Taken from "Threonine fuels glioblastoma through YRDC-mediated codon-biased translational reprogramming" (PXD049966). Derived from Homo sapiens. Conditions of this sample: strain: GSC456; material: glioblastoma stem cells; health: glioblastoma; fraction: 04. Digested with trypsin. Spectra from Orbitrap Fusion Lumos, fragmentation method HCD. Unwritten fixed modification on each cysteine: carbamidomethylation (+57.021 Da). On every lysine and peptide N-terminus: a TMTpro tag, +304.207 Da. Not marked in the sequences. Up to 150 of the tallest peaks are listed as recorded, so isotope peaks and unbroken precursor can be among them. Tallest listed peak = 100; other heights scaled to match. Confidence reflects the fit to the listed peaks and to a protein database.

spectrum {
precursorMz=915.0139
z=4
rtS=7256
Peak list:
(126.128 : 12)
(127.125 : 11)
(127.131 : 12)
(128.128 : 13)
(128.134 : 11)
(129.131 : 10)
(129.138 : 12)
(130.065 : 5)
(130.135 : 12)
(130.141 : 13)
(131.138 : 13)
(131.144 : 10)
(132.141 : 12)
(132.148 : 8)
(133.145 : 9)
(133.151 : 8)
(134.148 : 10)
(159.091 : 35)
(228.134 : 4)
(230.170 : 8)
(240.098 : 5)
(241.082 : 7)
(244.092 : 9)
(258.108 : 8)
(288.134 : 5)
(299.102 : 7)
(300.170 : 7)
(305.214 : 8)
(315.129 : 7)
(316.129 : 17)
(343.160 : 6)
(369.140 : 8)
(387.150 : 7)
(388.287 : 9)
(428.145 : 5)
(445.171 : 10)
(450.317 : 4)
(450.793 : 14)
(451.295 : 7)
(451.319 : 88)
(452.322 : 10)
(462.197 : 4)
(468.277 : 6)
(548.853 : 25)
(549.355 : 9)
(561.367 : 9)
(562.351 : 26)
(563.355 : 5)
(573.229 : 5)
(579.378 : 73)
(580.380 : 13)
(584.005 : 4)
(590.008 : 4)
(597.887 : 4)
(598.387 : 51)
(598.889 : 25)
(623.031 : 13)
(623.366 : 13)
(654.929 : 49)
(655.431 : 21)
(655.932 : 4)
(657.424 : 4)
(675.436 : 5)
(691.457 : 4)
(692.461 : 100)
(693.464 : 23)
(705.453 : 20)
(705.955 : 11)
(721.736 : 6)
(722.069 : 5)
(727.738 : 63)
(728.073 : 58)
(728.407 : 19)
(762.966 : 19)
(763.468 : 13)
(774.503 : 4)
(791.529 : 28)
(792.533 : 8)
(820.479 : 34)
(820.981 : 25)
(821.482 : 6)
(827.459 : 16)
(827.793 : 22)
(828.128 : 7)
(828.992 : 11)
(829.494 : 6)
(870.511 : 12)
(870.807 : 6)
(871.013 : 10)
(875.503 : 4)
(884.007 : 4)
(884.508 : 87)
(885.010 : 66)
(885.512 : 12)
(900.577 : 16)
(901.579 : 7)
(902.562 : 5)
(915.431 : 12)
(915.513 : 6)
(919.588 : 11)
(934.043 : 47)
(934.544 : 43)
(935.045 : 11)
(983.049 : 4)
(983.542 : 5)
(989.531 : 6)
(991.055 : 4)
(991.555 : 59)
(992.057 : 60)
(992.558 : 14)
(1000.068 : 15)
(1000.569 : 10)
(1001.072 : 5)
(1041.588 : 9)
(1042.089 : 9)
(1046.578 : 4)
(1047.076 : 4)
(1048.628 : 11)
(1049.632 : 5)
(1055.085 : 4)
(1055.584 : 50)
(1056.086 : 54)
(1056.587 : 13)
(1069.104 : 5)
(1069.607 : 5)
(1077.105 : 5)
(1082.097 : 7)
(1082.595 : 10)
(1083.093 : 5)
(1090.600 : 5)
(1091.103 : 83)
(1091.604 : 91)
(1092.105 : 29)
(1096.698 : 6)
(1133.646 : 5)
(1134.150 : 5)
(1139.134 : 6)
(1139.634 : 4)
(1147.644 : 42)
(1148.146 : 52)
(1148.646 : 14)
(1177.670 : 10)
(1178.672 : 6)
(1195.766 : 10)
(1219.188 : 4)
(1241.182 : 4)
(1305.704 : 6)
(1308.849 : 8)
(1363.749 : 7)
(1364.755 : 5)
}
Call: YKPVVLTDDQVDQALWEEQVLQK
Est. probability: 99%
PTMs: only the fixed ones; Formula: C148[13C]21H269N33[15N]6O49; Calculated monoisotopic mass: 3656.0283 Da; Precursor mass error: -0.5 ppm; Cleavages seen: 21 of 22; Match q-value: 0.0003; Protein match: Mitochondrial import inner membrane translocase subunit Tim29 (TIMM29, Q9BSF4); Protein positions: 217-239; Protein's organism: Homo sapiens; Measured neutral mass: 3656.026 Da; Residues the ladder does not order: P3-V4
Annotated peaks:
mz,ion
126.128,reporter
127.125,reporter
127.131,reporter
128.128,reporter
128.134,reporter
129.131,reporter
129.138,reporter
130.135,reporter
130.141,reporter
131.138,reporter
131.144,reporter
132.141,reporter
132.148,reporter
133.145,reporter
133.151,reporter
134.148,reporter
159.091,Imm-W
228.134,int. QV
240.098,int. EQ-H2O
244.092,int. DQ
258.108,int. EQ
288.134,int. WE-CO
300.170,int. LW
305.214,cleaved tag
315.129,int. DQA
316.129,int. WE
343.160,int. DQV
369.140,int. EEQ-H2O
387.150,int. EEQ
445.171,int. WEE
450.793,b2^2+
451.295,b2^2+ iso1
451.319,y1
452.322,y1 iso1
468.277,b1
548.853,b4^2+
549.355,b4^2+ iso1
561.367,y2-H2O
562.351,y2-NH3
563.355,y2-NH3 iso1
573.229,int. WEEQ
579.378,y2
580.380,y2 iso1
598.387,b5^2+
598.889,b5^2+ iso1
654.929,b6^2+
655.431,b6^2+ iso1
655.932,b6^2+ iso2
675.436,y3-NH3
692.461,y3
693.464,y3 iso1
705.453,b7^2+
705.955,b7^2+ iso1
762.966,b8^2+
763.468,b8^2+ iso1
774.503,y4-NH3
791.529,y4
792.533,y4 iso1
820.479,b9^2+
820.981,b9^2+ iso1
821.482,b9^2+ iso2
875.503,b10-H2O^2+
884.508,b10^2+
885.010,b10^2+ iso1
885.512,b10^2+ iso2
900.577,b2
901.579,b2 iso1
902.562,y5-NH3
919.588,y5
934.043,b11^2+
934.544,b11^2+ iso1
935.045,b11^2+ iso2
983.049,b12-NH3^2+
983.542,b12-NH3^2+ iso1
991.555,b12^2+
992.057,b12^2+ iso1
992.558,b12^2+ iso2
1046.578,b13-H2O^2+
1047.076,b13-H2O^2+ iso1
1048.628,y6
1049.632,y6 iso1
1055.584,b13^2+
1056.086,b13^2+ iso1
1056.587,b13^2+ iso2
1082.097,b14-H2O^2+
1082.595,b14-NH3^2+
1083.093,b14-NH3^2+ iso1
1091.103,b14^2+
1091.604,b14^2+ iso1
1092.105,b14^2+ iso2
1096.698,b4
1139.134,b15-NH3^2+
1139.634,b15-NH3^2+ iso1
1147.644,b15^2+
1148.146,b15^2+ iso1
1148.646,b15^2+ iso2
1177.670,y7
1178.672,y7 iso1
1195.766,b5
1308.849,b6
1363.749,y8
1364.755,y8 iso1